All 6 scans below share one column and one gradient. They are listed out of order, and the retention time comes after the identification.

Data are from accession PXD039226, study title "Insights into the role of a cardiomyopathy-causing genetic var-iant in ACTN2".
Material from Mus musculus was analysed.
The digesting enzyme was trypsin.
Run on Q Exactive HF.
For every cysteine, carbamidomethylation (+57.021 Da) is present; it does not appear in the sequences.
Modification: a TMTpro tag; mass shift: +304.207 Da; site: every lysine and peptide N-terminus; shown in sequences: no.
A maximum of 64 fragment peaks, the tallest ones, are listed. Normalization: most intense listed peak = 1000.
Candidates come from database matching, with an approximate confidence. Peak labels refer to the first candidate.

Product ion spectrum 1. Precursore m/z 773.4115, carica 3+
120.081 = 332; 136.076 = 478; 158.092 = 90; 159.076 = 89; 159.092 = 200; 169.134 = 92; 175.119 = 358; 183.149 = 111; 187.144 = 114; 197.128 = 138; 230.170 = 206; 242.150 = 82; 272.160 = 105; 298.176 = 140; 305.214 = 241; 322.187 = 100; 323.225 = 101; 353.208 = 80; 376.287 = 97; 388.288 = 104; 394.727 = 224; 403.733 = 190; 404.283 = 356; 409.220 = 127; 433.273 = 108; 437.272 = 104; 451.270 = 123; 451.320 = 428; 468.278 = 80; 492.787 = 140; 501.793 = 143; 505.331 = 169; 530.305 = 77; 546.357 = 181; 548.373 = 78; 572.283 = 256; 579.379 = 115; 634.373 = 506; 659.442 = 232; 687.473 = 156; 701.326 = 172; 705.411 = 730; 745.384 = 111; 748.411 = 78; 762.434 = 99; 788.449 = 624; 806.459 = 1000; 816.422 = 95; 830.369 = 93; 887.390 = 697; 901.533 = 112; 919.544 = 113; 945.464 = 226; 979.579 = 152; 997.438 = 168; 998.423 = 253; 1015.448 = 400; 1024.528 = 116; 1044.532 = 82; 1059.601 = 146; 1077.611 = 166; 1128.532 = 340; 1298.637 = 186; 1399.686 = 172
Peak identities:
175.12  y1 +R
322.19  y2 +F
409.22  y3 +S
572.28  y4 +Y
701.33  y5 +E
830.37  y6 +E
887.39  y7 +G
1015.45  y8 +Q
1128.53  y9 +I
1298.64  y11 +GL
1399.69  y12 +T
404.28  b1 +V
505.33  b2 +T
634.37  b3 +E
705.41  b4 +A
806.46  b5 +T
919.54  b6 +I
1077.61  b8 +TG
158.09  y1-17
997.44  y8-18
998.42  y8-17
788.45  b5-18
901.53  b6-18
1059.60  b8-18
376.29  a1
159.08  int(TG)
242.15  int(IQ)
272.16  int(ITG)
120.08  immonium F
136.08  immonium Y
305.21  tag ion
Top candidate: VTEATITGLIQGEEYSFR (high, 99%)
Retention time: 34.2 min

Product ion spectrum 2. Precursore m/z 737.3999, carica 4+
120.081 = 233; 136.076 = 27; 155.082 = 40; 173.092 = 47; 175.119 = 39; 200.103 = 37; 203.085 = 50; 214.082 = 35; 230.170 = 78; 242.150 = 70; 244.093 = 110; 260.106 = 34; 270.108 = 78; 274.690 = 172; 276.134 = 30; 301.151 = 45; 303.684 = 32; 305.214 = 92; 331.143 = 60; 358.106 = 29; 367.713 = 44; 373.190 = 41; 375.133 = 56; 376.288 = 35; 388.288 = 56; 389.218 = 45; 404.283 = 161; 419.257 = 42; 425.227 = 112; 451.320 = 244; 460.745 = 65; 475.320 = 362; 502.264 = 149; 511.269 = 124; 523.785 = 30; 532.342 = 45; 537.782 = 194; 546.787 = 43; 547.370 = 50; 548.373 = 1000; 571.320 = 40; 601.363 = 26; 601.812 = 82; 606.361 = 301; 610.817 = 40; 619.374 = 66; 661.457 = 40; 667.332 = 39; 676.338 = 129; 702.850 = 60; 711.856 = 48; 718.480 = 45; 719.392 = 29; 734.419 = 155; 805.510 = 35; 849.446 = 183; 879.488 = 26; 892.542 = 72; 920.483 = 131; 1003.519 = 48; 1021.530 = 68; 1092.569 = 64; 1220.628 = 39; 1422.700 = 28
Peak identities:
451.32  y1 +K
548.37  y2 +P
274.69  y2^2
661.46  y3 +L
718.48  y4 +G
805.51  y5 +S
892.54  y6 +S
404.28  b1 +V
475.32  b2 +A
606.36  b3 +M
734.42  b4 +Q
849.45  b5 +D
920.48  b6 +A
1021.53  b7 +T
1092.57  b8 +A
1220.63  b9 +Q
1422.70  b11 +MA
1003.52  b7-18
376.29  a1
155.08  int(AT-18)
173.09  int(AT)
200.10  int(AQ)
203.09  int(AM)
242.15  int(LQ)
244.09  int(QD)
260.11  int(MQ)
276.13  int(QF)
301.15  int(TAQ)
331.14  int(AMQ)
373.19  int(MLQ)
375.13  int(MQD)
389.22  int(LQF)
120.08  immonium F
305.21  tag ion
Top candidate: VAMQDATAQMAMLQFISSGLPK (high, 99%)
Retention time: 37.2 min

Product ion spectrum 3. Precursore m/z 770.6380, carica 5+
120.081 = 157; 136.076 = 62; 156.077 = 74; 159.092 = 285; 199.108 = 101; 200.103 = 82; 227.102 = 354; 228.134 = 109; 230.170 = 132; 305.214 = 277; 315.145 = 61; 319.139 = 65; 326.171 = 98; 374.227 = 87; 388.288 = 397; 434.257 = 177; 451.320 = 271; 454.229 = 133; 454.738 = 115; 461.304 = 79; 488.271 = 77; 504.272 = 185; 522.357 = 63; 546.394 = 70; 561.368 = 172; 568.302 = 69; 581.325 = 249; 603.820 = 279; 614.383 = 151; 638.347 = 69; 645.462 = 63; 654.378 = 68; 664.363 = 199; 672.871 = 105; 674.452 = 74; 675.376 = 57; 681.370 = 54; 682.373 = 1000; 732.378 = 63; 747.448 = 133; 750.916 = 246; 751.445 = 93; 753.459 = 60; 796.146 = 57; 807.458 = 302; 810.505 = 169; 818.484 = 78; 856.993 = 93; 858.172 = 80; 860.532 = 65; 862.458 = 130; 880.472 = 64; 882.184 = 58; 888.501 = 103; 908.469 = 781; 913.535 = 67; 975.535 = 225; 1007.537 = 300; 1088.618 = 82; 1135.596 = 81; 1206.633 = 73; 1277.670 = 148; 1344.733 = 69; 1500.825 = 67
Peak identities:
156.08  y1 +H
319.14  y2 +Y
751.45  y3 +K
888.50  y4 +H
975.54  y5 +S
488.27  y5^2
1088.62  y6 +L
1344.73  y9 +ANA
672.87  y9^2
1500.83  y11 +GV
750.92  y11^2
807.46  y12^2 +I
856.99  y13^2 +V
913.54  y14^2 +L
753.46  y15^3 +K
796.15  y16^3 +Q
858.17  y17^3 +W
434.26  b1 +E
581.33  b2 +F
682.37  b3 +T
908.47  b5 +PE
1007.54  b6 +V
1135.60  b7 +Q
1206.63  b8 +A
1277.67  b9 +A
664.36  b3-18
654.38  a3
880.47  a5
199.11  int(TP)
200.10  int(QA)
227.10  int(PE)
228.13  int(VQ)
315.15  int(WQ)
326.17  int(PEV)
454.23  int(PEVQ)
546.39  int(KL)
561.37  int(QK)
645.46  int(KLV)
674.45  int(QKL)
747.45  int(WQK)
818.48  int(AWQK)
860.53  int(WQKL)
120.08  immonium F
136.08  immonium Y
159.09  immonium W
305.21  tag ion
Top candidate: EFTPEVQAAWQKLVIGVANALSHKYH (high, 99%)
Retention time: 36.9 min

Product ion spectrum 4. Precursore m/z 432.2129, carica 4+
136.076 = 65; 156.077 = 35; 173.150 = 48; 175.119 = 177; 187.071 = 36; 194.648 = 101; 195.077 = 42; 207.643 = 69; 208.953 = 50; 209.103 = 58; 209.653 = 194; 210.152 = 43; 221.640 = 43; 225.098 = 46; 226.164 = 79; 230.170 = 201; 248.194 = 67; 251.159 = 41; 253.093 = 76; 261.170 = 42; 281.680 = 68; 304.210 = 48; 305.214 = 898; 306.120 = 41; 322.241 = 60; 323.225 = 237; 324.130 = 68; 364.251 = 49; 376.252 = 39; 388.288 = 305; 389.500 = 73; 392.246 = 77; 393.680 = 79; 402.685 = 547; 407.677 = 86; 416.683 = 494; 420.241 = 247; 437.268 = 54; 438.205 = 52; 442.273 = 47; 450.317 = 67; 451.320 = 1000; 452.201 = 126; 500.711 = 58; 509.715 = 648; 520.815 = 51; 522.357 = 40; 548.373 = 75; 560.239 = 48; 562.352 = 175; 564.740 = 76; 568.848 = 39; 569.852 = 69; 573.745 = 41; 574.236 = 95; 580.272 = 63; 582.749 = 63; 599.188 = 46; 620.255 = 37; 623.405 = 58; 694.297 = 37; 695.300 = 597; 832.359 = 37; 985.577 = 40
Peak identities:
451.32  y1 +K
226.16  y1^2
420.24  b1 +D
580.27  b2 +C
695.30  b3 +D
832.36  b4 +H
416.68  b4^2
452.20  b5^2 +A
509.72  b6^2 +D
574.24  b7^2 +E
562.35  y2-17
281.68  y2-17^2
407.68  b4-18^2
500.71  b6-18^2
392.25  a1
187.07  int(AD)
209.10  int(HA)
225.10  int(DH-28)
253.09  int(DH)
324.13  int(DHA)
305.21  tag ion
Top candidate: DCDHADEQK (high, 99%)
Retention time: 16.0 min

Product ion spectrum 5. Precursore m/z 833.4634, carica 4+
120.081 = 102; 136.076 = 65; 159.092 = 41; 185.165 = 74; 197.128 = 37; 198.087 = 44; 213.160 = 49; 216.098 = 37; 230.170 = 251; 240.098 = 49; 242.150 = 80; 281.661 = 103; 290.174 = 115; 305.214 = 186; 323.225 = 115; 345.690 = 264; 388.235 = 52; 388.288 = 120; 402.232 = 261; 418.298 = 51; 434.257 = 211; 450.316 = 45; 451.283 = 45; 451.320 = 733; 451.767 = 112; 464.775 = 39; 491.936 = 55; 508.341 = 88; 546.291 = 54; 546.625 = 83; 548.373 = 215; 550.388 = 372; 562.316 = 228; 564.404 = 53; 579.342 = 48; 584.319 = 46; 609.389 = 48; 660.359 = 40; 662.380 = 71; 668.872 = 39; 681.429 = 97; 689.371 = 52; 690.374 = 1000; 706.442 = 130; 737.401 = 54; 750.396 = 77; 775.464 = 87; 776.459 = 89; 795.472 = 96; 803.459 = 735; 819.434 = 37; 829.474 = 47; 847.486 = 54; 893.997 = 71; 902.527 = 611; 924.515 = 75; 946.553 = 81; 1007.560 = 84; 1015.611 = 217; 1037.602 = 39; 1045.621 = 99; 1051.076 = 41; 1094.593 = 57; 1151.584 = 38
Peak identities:
451.32  y1 +K
550.39  y2 +V
681.43  y3 +M
795.47  y4 +N
924.52  y5 +E
1037.60  y6 +I
894.00  y10^2
1007.56  y13^2 +GGL
1051.08  y14^2 +S
1094.59  y15^2 +S
434.26  b1 +E
562.32  b2 +Q
690.37  b3 +Q
803.46  b4 +I
902.53  b5 +V
1015.61  b6 +I
662.38  a3
775.46  a4
185.17  int(IV-28)
198.09  int(QS-18)
213.16  int(IV)
216.10  int(QS)
242.15  int(QI)
750.40  int(SKDD)
305.21  tag ion
Top candidate: EQQIVIQSSGGLSKDDIENMVK (high, 99%)
Retention time: 29.2 min

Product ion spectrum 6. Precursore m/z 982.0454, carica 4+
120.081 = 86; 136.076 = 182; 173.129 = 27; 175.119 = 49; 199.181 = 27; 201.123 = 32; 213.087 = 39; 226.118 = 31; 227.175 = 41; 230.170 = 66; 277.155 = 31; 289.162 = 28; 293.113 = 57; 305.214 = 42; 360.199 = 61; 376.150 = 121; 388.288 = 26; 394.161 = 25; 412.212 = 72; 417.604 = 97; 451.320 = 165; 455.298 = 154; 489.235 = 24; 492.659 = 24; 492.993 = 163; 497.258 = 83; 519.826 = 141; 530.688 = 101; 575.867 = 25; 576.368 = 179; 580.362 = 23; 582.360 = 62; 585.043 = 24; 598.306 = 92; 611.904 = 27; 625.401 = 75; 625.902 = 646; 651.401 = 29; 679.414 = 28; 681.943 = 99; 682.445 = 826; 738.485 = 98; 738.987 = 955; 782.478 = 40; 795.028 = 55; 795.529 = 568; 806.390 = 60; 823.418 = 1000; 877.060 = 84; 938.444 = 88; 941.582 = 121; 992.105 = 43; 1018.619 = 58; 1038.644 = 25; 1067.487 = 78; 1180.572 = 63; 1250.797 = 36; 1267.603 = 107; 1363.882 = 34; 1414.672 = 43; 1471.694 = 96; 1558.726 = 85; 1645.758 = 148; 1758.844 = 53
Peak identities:
175.12  y1 +R
289.16  y2 +N
360.20  y3 +A
497.26  y4 +H
598.31  y5 +T
823.42  y7 +PQ
412.21  y7^2
938.44  y8 +D
1067.49  y9 +E
1180.57  y10 +L
1267.60  y11 +S
1414.67  y12 +F
1471.69  y13 +G
1558.73  y14 +S
1645.76  y15 +S
1758.84  y16 +L
1038.64  b4
519.83  b4^2
576.37  b5^2 +L
1250.80  b6 +V
625.90  b6^2
1363.88  b7 +I
682.45  b7^2
738.99  b8^2 +L
795.53  b9^2 +L
877.06  b10^2 +Y
941.58  b11^2 +E
992.11  b12^2 +T
806.39  y7-17
1018.62  b13-18^2
173.13  int(LS-28)
199.18  int(IL-28)
201.12  int(LS)
213.09  int(DP)
226.12  int(PQ)
227.18  int(IL)
277.16  int(LY)
293.11  int(YE)
376.15  int(YET-18)
394.16  int(YET)
120.08  immonium F
136.08  immonium Y
305.21  tag ion
Top candidate: SVKDLVILLYETALLSSGFSLEDPQTHANR (high, 99%)
Retention time: 38.6 min